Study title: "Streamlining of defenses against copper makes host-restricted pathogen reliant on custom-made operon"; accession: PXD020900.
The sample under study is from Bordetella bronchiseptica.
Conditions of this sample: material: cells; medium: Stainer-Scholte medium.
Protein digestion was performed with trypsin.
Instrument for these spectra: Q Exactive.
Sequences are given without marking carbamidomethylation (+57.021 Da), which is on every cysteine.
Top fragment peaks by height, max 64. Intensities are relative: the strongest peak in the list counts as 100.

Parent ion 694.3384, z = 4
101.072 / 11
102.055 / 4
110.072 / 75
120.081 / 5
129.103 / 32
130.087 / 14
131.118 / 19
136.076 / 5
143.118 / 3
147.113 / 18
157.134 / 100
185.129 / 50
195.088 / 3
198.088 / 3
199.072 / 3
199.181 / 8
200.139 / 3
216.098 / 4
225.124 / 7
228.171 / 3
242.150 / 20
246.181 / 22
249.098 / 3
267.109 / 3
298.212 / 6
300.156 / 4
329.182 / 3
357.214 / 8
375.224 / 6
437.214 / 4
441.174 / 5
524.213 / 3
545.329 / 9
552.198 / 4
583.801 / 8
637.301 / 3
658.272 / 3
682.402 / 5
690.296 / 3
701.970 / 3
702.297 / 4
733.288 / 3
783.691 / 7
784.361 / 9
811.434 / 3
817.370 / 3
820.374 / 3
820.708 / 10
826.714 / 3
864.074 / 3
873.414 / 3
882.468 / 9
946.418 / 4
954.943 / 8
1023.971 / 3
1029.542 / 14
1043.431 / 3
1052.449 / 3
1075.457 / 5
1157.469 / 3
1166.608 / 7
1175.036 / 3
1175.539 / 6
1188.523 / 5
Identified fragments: 147.11 (y1 +K), 246.18 (y2 +V), 375.22 (y3 +E), 545.33 (y5 +GI), 811.43 (y7 +EH), 882.47 (y8 +A), 1029.54 (y9 +F), 583.80 (y10^2 +H), 1175.04 (y20^2), 783.69 (y20^3), 864.07 (y22^3 +LQ), 185.13 (b2 +AL), 298.21 (b3 +L), 129.10 (y1-H2O), 130.09 (y1-NH3), 228.17 (y2-H2O), 357.21 (y3-H2O), 157.13 (a2), 195.09 (int(HG)), 198.09 (int(QS-H2O)), 216.10 (int(QS)), 242.15 (int(LQ)), 249.10 (int(EH-H2O)), 267.11 (int(EH)), 300.16 (int(GIE)), 329.18 (int(LQS)), 437.21 (int(EHGI)), 441.17 (int(SSEH)), 101.07 (immonium Q), 102.06 (immonium E), 110.07 (immonium H), 120.08 (immonium F), 136.08 (immonium Y), 1175.54 (y20^2 isotope)
Leading candidate: ALLQSSEHYEQANHHFAEHGIEVK
Estimated probability: 0.99
Other candidates: -
Theoretical neutral mass: 2773.3208 Da | Precursor error: +1.3 ppm | Bonds covered: 11 of 23 | Source protein: Dihydrolipoyl dehydrogenase (lpdA_2, A0ABR4RDU7) | Taxon: Bordetella bronchiseptica | Observed mass: 2773.324 Da